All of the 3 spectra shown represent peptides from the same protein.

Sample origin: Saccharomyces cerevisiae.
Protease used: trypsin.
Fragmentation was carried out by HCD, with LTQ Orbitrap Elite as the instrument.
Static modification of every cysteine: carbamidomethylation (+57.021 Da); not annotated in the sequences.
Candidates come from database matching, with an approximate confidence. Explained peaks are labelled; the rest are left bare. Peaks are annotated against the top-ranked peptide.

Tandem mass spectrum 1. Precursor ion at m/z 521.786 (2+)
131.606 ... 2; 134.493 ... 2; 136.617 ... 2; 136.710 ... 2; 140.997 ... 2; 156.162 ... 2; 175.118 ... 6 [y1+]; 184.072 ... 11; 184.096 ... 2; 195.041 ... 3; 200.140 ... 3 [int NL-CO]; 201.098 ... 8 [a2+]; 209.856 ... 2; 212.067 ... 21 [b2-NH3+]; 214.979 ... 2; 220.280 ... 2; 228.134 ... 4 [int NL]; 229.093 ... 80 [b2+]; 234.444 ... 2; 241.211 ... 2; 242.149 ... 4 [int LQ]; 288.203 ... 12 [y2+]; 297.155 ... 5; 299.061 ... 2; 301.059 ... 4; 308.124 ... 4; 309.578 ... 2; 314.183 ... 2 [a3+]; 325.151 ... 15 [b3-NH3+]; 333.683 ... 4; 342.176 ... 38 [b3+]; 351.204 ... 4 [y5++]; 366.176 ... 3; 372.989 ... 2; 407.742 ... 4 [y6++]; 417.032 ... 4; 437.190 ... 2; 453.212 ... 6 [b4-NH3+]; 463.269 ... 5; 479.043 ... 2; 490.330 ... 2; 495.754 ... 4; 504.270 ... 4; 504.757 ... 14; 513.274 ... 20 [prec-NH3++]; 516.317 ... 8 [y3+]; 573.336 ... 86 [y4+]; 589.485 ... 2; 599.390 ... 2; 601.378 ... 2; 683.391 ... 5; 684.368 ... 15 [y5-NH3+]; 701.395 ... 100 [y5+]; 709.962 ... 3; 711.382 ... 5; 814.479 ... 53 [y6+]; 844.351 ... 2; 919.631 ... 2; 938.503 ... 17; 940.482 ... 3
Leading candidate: NNLQGK(+100.02)LR (99%)

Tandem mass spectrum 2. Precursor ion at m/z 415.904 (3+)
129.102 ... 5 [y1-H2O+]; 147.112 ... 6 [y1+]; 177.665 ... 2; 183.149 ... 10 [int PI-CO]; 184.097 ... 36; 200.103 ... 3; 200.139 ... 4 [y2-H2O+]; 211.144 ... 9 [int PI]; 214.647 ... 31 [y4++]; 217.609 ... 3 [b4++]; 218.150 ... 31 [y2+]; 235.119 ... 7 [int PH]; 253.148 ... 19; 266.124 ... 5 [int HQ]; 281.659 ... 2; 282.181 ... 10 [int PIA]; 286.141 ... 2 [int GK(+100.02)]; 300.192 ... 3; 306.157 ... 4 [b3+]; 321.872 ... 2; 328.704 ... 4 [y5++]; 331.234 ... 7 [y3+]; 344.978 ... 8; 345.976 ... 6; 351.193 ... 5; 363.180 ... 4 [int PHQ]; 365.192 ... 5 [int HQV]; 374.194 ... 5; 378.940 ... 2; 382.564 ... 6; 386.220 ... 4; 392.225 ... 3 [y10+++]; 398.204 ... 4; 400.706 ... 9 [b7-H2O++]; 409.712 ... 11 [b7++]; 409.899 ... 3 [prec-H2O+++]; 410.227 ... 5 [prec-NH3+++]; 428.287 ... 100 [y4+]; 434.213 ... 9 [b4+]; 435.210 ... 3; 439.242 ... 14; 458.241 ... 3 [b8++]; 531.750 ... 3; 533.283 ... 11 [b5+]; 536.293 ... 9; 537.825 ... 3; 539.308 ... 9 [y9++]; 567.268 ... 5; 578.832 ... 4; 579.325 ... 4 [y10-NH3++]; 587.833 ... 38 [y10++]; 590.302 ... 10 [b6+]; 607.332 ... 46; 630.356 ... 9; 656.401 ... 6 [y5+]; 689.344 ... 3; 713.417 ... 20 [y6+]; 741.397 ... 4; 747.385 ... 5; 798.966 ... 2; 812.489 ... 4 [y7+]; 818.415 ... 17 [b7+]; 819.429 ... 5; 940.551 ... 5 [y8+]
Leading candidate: APHQVGK(+100.02)PIAK (99%)

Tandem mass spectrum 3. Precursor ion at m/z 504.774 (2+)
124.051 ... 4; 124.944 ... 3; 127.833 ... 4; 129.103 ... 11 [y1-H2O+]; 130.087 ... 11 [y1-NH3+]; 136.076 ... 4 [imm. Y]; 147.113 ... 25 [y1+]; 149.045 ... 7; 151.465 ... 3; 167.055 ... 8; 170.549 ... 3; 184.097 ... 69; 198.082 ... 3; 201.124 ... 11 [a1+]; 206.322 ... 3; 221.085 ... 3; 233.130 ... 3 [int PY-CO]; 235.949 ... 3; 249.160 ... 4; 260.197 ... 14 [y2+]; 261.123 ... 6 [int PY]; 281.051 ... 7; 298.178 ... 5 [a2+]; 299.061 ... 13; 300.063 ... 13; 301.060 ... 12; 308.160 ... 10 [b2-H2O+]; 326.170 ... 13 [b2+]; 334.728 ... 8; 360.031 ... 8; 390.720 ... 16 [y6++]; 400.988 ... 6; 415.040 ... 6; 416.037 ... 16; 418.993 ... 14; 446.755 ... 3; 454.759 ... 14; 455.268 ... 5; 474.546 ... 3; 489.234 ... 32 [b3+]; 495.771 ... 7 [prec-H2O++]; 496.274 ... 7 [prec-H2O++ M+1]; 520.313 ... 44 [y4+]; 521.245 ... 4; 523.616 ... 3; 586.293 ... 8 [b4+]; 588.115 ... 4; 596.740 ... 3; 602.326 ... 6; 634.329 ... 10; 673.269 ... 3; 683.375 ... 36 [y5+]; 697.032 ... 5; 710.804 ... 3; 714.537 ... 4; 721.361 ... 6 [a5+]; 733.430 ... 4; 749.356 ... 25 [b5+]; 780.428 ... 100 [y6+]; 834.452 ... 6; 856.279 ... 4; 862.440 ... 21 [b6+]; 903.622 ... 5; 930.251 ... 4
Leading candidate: K(+100.02)PYPYLK (99%)

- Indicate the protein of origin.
  Acetyl-CoA hydrolase (ACH1, P32316).

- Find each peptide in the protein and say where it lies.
  NNLQGKLR (61-68), APHQVGKPIAK (94-104), KPYPYLK (202-208).

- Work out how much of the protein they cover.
  5% of the protein: 26 of 526 residues.